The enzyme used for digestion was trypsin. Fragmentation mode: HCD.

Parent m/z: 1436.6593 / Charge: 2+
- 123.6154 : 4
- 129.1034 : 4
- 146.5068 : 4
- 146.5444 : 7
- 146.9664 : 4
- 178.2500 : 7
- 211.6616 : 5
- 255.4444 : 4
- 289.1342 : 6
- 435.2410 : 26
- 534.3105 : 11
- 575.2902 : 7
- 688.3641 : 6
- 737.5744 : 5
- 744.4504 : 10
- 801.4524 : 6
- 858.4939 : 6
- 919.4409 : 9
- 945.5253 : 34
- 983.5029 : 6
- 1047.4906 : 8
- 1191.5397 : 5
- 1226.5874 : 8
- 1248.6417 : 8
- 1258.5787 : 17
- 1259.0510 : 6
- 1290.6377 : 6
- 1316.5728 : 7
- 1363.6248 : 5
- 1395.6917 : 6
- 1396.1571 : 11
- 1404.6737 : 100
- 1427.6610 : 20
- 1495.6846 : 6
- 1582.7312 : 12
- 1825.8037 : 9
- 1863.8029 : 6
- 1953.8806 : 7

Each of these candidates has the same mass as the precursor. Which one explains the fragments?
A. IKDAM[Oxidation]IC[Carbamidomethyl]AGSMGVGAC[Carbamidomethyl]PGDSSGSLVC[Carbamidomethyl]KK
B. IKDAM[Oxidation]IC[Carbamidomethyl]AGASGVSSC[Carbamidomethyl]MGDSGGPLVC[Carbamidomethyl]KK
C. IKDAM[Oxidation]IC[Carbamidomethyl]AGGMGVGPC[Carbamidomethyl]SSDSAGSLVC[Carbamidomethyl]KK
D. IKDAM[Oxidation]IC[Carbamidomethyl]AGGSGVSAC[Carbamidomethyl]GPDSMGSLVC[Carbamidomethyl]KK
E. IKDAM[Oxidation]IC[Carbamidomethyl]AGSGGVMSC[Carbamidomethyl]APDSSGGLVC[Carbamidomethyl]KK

B

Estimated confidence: very strong
Ion assignments: {"129.1034": "y1-H2O", "289.1342": "internal-C[Carbamidomethyl]K", "435.2410": "y3", "534.3105": "y4", "575.2902": "b5", "688.3641": "b6", "744.4504": "y6", "801.4524": "y7", "858.4939": "y8", "919.4409": "b8", "945.5253": "y9", "983.5029": "b10-CH4SO", "1047.4906": "b10", "1191.5397": "b12", "1258.5787": "y25^2", "1290.6377": "b13", "1363.6248": "b27^2", "1404.6737": "parent-CH4SO^2", "1427.6610": "parent-H2O^2", "1495.6846": "y14", "1582.7312": "y15", "1825.8037": "y18", "1953.8806": "y20"}